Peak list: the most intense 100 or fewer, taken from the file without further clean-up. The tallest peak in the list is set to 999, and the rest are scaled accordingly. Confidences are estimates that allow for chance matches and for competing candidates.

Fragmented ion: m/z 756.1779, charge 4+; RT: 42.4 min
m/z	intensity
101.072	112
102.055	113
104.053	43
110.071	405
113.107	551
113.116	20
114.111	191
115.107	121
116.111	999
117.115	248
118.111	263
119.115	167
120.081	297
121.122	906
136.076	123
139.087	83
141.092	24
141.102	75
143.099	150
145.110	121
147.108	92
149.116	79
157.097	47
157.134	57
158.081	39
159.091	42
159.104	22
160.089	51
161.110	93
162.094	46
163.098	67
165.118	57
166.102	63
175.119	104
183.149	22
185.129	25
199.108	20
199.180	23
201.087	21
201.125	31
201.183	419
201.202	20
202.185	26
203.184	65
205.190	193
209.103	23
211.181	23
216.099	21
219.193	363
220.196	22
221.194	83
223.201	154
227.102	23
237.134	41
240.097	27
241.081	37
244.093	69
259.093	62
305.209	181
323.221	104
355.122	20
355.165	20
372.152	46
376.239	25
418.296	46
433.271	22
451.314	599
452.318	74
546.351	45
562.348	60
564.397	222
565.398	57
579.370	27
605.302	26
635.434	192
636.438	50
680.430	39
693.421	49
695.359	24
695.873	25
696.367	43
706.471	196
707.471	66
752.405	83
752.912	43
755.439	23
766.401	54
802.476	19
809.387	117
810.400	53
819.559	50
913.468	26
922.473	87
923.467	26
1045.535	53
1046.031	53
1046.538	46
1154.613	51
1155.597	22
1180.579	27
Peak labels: y1+ +K[+304.2054] = 451.314; y2+ +I = 564.397; y3+ +A = 635.434; y4+ +A = 706.471; y5+ +L = 819.559; b3+ +[+304.2054]-FEN = 695.359; b4+ +A = 766.401; b5+ +F = 913.468; b7+ +LQ = 1154.613; b9++ +HV = 695.873; b10++ +L = 752.405; b15++ = 1045.535; y8-H2O++ = 579.370; internal-QQD = 372.152; Q immonium = 101.072; E immonium = 102.055; H immonium = 110.071; cleaved tag = 305.209; reporter = 113.107; reporter = 113.116; reporter = 114.111; reporter = 115.107; reporter = 116.111; reporter = 117.115; reporter = 118.111; reporter = 119.115; reporter = 121.122; y1+ isotope = 452.318; y2+ isotope = 565.398; y3+ isotope = 636.438; y4+ isotope = 707.471; b10++ isotope = 752.912; b15++ isotope = 1046.031; b15++ 2nd isotope = 1046.538
Top hit: [+304.2054]-FENAFLQHVLSQQQDLLAAIK[+304.2054] - 99%
Explained intensity: 59% | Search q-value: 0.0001

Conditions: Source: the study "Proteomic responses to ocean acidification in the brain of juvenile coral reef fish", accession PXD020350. Derived from Acanthochromis polyacanthus. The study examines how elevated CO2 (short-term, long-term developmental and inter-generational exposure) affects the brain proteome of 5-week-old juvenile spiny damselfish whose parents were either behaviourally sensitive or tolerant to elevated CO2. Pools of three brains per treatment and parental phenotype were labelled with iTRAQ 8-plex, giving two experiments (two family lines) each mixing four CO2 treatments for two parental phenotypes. Conditions of this sample: material: whole brain; time: juvenile, 5 weeks old; extract: protein, tryptic peptides, SCX fractionated; mixed channels: control and elevated CO2 (short-term, long-term, inter-generational) for sensitive and tolerant parental phenotypes. Cleaved with trypsin. These spectra were measured on Q Exactive HF.